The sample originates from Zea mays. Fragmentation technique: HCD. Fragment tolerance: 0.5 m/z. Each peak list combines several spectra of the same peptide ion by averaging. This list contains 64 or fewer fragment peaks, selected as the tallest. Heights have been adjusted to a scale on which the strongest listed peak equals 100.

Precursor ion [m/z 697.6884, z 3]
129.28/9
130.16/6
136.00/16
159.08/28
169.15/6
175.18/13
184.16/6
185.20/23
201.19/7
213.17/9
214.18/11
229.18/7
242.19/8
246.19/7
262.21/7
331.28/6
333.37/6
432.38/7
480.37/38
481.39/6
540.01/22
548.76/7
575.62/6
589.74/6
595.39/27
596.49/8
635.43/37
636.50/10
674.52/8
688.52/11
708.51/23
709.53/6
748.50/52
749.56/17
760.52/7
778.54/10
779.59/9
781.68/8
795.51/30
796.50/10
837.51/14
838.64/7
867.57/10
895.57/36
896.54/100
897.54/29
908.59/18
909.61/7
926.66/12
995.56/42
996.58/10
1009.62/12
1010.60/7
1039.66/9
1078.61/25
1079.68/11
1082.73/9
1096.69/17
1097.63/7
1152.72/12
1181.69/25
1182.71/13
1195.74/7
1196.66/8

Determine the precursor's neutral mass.
Mass (neutral) 2090.043 Da, computed as (m/z − 1.00728) × 3.

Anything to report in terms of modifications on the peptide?
No, none to report.

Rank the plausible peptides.
RLYSDLFNSVTSLDYAAR
How sure: very strong
Could also be: none in contention

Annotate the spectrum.
129.28 a1
175.18 y1
229.18 y2-17
246.19 y2
480.37 y4
481.39 y4 13C
540.01 b9-18(2+)
548.76 b9(2+)
595.39 y5
596.49 y5 13C
635.43 b5
636.50 b5 13C
708.51 y6
709.53 y6 13C
748.50 b6
749.56 b6 13C
795.51 y7
796.50 y7 13C
867.57 a7
895.57 b7
896.54 y8
897.54 y8 13C
995.56 y9
996.58 y9 13C
1009.62 b8
1010.60 b8 13C
1078.61 b9-18
1079.68 b9-18 13C
1082.73 y10
1096.69 b9
1097.63 b9 13C
1195.74 b10
1196.66 y11

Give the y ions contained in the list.
y1, y2, y4, y5, y6, y7, y8, y9, y10 and y11.

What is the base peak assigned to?
The annotation at m/z 896.54 is y8, which stands for the last 8 residues (TSLDYAAR), charge 1+.